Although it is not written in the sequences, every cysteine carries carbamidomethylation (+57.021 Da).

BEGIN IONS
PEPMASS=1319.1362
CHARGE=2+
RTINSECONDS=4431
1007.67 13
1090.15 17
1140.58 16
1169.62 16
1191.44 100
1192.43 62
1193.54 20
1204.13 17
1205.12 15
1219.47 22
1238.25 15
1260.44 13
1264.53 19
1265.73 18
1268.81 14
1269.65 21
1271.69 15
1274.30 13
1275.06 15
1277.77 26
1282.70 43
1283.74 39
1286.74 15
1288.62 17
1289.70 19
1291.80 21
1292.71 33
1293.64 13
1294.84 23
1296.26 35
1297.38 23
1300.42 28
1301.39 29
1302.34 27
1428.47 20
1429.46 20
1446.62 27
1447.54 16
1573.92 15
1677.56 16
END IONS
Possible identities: {"AGTQTPTGFVMNLQPSEAEAGFDIR": 0.90}
Mods: none
Elemental formula: C114H177N31O39S
Calculated monoisotopic mass: 2636.2541 Da
Intensity explained: 27%
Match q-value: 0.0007
Observed mass: 2636.258 Da
Interpreted peaks: 1007.67 -> y9, 1090.15 -> y20²⁺, 1140.58 -> y21²⁺, 1191.44 -> y11, 1192.43 -> y11 13C, 1446.62 -> b14, 1447.54 -> b14 13C

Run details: The proteins underwent trypsin digestion. The technique used to fragment the peptides was CID. Expect fragment mass errors of up to 0.5 m/z.